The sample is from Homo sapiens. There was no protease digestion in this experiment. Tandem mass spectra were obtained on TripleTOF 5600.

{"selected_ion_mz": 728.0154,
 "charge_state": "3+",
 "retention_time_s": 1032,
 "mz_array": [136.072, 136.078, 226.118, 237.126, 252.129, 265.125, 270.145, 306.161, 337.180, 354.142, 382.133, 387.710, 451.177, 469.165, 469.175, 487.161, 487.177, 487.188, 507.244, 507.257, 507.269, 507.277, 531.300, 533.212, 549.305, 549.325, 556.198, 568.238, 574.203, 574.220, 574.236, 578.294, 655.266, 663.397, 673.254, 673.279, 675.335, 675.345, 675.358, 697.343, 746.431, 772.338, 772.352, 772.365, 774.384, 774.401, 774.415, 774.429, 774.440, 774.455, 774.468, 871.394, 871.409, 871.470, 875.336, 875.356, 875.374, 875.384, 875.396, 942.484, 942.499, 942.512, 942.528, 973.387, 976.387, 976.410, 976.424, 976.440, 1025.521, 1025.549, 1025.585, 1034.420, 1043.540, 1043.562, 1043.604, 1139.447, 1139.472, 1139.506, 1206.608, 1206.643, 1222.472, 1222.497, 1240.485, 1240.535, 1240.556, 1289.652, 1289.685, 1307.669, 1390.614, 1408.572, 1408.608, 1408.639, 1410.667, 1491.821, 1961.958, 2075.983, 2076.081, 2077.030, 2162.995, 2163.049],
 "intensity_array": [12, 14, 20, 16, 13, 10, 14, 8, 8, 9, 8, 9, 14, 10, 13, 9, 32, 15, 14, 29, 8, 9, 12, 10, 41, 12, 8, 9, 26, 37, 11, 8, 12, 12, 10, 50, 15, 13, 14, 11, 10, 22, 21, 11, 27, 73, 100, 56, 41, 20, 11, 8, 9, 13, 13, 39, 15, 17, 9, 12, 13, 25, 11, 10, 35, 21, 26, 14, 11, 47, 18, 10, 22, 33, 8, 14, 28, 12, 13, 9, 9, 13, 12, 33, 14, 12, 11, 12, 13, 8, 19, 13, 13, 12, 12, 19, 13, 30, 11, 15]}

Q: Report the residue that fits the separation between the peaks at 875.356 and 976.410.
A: The peaks are 101.054 apart, matching threonine (T) with residue mass 101.048.

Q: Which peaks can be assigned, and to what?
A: {"y4": 487.177, "y5 +S": 574.203, "y6 +V": 673.279, "y7 +V": 772.352, "y8 +C": 875.356, "y9 +T": 976.410, "y10 +Y": 1139.472, "y11 +T": 1240.535, "y13 +PA": 1408.608, "b6": 549.305, "b8 +PQ": 774.415, "b9 +P": 871.470, "b10 +A": 942.499, "b11 +T": 1043.562, "b12 +Y": 1206.608, "b13 +T": 1307.669, "b14 +C": 1410.667, "b19": 1961.958, "y4-H2O": 469.165, "y5-H2O": 556.198, "y6-H2O": 655.266, "y11-H2O": 1222.497, "y13-H2O": 1390.614, "b6-H2O": 531.300, "b11-H2O": 1025.549, "b13-H2O": 1289.652, "a8": 746.431, "int. PAT": 270.145, "int. SHE": 354.142, "int. HED": 382.133, "int. TYTC": 469.175, "int. PPSPQ": 507.257, "int. PSPQPA": 578.294, "immonium Y": 136.078}

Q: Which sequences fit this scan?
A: VPAPPSPQPATYTCVVSHEDS
Confidence: 0.99